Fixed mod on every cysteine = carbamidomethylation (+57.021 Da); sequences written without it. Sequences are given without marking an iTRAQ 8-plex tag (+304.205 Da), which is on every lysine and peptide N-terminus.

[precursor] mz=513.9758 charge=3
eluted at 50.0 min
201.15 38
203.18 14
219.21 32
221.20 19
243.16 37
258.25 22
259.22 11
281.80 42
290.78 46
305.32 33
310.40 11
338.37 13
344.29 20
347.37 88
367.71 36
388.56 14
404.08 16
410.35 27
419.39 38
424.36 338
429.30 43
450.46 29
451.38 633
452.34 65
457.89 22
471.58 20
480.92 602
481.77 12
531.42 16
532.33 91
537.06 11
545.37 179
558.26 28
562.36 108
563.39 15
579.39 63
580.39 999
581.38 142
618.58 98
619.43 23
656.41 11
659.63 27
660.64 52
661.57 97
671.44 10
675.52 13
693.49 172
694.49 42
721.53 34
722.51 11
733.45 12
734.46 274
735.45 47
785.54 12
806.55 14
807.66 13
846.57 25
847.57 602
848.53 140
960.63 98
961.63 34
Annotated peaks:
mz,ion
451.38,y1+
580.39,y2+
290.78,y2++
693.49,y3+
347.37,y3++
806.55,y4+
419.39,b1+
532.33,b2+
619.43,b3+
734.46,b4+
367.71,b4++
847.57,b5+
424.36,b5++
960.63,b6+
480.92,b6++
545.37,b7++
562.36,y2-H2O+
563.39,y2-H2O+ 13C
581.38,y2+ 13C
694.49,y3+ 13C
735.45,b4+ 13C
848.53,b5+ 13C
961.63,b6+ 13C
Peptide: NLSDLLEK
How sure: 0.99
Formula: C54[13C]14H118N16[15N]2O21; Share of listed intensity explained: 82%; Neutral mass: 1538.906 Da

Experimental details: Sample origin: Rattus rattus. The sample: material: INS-1E insulinoma cells; strain: INS-1E. For digestion, trypsin was used. Fragmentation: CID; instrument: LTQ Orbitrap Velos. Fragment masses are of low resolution, good to about 0.5 m/z.